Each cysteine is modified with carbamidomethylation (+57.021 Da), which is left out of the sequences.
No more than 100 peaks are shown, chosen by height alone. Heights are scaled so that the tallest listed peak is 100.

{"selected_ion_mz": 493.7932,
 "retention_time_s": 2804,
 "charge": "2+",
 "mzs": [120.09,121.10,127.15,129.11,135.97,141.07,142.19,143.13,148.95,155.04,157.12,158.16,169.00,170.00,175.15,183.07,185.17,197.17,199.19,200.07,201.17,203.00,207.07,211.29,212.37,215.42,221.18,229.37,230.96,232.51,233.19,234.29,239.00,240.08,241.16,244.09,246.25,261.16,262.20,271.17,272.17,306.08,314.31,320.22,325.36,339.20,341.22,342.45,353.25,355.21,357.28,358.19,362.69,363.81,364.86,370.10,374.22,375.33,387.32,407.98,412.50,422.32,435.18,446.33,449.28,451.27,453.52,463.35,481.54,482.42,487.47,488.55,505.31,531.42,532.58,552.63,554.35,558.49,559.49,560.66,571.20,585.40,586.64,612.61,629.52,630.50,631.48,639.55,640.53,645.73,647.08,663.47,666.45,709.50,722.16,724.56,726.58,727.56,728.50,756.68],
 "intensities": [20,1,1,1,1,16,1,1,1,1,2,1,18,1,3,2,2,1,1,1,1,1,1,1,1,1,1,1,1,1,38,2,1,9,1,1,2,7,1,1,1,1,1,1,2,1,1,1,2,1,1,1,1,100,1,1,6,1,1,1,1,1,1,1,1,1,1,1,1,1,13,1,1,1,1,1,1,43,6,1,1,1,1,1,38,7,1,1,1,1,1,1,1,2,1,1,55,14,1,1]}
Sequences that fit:
#1 FIPAAIQAR, probability 0.99
PTMs: none
Precursor mass error: +1.0 ppm
Explained intensity: 72%
Bond coverage: 7 of 8
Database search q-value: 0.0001
From protein: Aspartate--tRNA(Asp/Asn) ligase (aspS, B7KN33)
Position in protein: 378-386
Stretches of unproven order: F1-I2
Ions assigned: y1 at 175.15 | y2 at 246.25 | y3 at 374.22 | y4 at 487.47 | y5 at 558.49 | y6 at 629.52 | y7 at 726.58 | y7²⁺ at 363.81 | b2 at 261.16 | a2 at 233.19 | y3 iso1 at 375.33 | y4 iso1 at 488.55 | y5 iso1 at 559.49 | y6 iso1 at 630.50 | y7 iso1 at 727.56

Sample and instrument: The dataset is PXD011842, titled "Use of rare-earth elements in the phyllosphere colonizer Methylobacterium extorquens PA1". Source organism: Methylorubrum extorquens PA1. Experimental condition: strain: PA1; material: bacterial cells. The sample was digested using trypsin. Instrument = Orbitrap Fusion; fragmentation = HCD. Expect fragment mass errors of up to 0.5 m/z.